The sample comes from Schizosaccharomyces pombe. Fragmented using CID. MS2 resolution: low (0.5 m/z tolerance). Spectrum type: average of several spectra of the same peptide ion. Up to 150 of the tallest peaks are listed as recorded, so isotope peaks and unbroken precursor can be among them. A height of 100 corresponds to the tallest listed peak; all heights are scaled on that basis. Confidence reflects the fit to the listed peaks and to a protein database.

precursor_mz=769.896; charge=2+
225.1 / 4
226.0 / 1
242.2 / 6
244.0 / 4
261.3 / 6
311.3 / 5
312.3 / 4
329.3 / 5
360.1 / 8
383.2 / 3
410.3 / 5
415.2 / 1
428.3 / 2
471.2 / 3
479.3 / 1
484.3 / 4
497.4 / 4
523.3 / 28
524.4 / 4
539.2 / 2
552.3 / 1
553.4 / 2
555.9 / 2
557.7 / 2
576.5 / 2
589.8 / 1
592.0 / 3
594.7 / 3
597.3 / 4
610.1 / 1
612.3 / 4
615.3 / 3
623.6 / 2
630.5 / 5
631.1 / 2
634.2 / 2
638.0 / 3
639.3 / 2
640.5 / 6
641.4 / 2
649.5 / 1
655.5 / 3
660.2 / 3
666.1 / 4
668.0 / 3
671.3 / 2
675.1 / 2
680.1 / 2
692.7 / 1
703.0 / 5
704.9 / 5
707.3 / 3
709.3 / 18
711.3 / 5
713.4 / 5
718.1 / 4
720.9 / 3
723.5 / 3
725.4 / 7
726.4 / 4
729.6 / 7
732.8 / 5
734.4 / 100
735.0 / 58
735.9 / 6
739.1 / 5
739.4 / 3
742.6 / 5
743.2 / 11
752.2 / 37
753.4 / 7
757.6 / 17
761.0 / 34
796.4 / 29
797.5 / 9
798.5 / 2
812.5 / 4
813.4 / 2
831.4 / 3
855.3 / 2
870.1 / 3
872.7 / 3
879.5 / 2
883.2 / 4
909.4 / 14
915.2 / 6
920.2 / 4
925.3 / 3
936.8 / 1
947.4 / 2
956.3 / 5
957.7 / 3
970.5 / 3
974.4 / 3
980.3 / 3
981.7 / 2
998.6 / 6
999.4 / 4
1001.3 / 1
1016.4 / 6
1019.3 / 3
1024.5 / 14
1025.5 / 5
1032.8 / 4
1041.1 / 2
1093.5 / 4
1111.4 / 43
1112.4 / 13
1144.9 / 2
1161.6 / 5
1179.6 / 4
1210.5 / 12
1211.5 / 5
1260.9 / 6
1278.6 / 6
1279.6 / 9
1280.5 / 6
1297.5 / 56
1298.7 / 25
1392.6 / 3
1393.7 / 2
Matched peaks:
  360.1 y3
  523.3 y4
  709.3 y5
  796.4 y6
  909.4 y7
  1024.5 y8
  1111.4 y9
  1210.5 y10
  1297.5 y11
  242.2 b2
  428.3 b4
  743.2 b7
  1016.4 b9
  1179.6 b10
  1278.6 b11
  1392.6 b12
  1093.5 y9-18
  1279.6 y11-18
  225.1 b2-17
  410.3 b4-18
  612.3 b6-18
  725.4 b7-18
  761.0 precursor-18(2+)
  524.4 y4 iso1
  797.5 y6 iso1
  1025.5 y8 iso1
  1112.4 y9 iso1
  1211.5 y10 iso1
  1298.7 y11 iso1
  1393.7 b12 iso1
First choice: LQSVSDLSWYVNK (very strong)
PTMs: none; Molecular formula: C70H107N17O22; Theoretical neutral mass: 1537.7777 Da; Share of listed intensity explained: 44%